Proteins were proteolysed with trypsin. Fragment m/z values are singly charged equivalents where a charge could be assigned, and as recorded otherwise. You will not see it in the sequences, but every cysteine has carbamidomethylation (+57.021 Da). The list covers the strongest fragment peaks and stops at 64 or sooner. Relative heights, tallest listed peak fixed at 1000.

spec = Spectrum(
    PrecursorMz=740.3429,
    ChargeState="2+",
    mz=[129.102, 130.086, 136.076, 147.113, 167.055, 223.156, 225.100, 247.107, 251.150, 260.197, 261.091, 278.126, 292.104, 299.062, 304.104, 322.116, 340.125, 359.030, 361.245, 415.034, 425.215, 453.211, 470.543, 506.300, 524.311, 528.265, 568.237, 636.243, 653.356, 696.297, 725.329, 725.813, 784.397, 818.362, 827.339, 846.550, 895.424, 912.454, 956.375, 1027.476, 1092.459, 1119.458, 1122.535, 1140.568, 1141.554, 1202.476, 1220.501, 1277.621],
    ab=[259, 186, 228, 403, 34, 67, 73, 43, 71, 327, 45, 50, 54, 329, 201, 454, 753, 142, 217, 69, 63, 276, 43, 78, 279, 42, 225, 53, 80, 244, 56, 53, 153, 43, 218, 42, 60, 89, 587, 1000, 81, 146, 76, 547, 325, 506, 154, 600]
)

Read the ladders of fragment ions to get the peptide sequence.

Taking the precursor at m/z 740.3429 with its charge of 2+, we get a neutral mass of 1478.671 Da.

Take water plus a proton (19.018) as the start and read the y series from the C-terminus:
y1 147.113: +128.095 = K
y2 260.197: +113.084 = L/I
y3 361.245: +101.048 = T
y4 524.311: +163.066 = Y
y5 653.356: +129.045 = E
y6 784.397: +131.041 = M
y7 912.454: +128.057 = Q
y8 1027.476: +115.022 = D
y9 1140.568: +113.092 = L/I
y10 1277.621: +137.053 = H
The gap from the last y ion to the whole peptide (MH+) is 202.06, which corresponds to tentatively D + S, order unknown

b ions in order from the N-terminus, measured from a proton (1.007):
b? 340.125: +339.118 = residues left unassigned
b? 453.211: +113.086 = L/I
b? 568.237: +115.026 = D
b? 696.297: +128.060 = Q
b? 827.339: +131.042 = M
b? 956.375: +129.036 = E
b? 1220.501: +264.126 = tentatively T + Y, order unknown
Subtracting water and the last b ion from MH+: 241.17 = tentatively K + L/I, order unknown

These steps get as far as [gap 202.06]HLDQMEYTLK, leaving the gaps open. Any L could be I.

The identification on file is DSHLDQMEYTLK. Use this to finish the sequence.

Gap 202.06 -> DS (202.059)
Peptide mass: 1478.671 Da (calculated).

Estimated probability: 99%
Peak labels: 147.113 y1 +K, 260.197 y2 +L, 361.245 y3 +T, 524.311 y4 +Y, 653.356 y5 +E, 784.397 y6 +M, 912.454 y7 +Q, 1027.476 y8 +D, 1140.568 y9 +L, 1277.621 y10 +H, 340.125 b3 +DSH, 453.211 b4 +L, 568.237 b5 +D, 696.297 b6 +Q, 827.339 b7 +M, 956.375 b8 +E, 1119.458 b9 +Y, 1220.501 b10 +T, 129.102 y1-H2O, 130.086 y1-NH3, 506.300 y4-H2O, 895.424 y7-NH3, 1122.535 y9-H2O, 322.116 b3-H2O, 1202.476 b10-H2O, 425.215 a4, 223.156 internal HL-CO, 225.100 internal SH, 251.150 internal HL, 261.091 internal ME, 136.076 Y immonium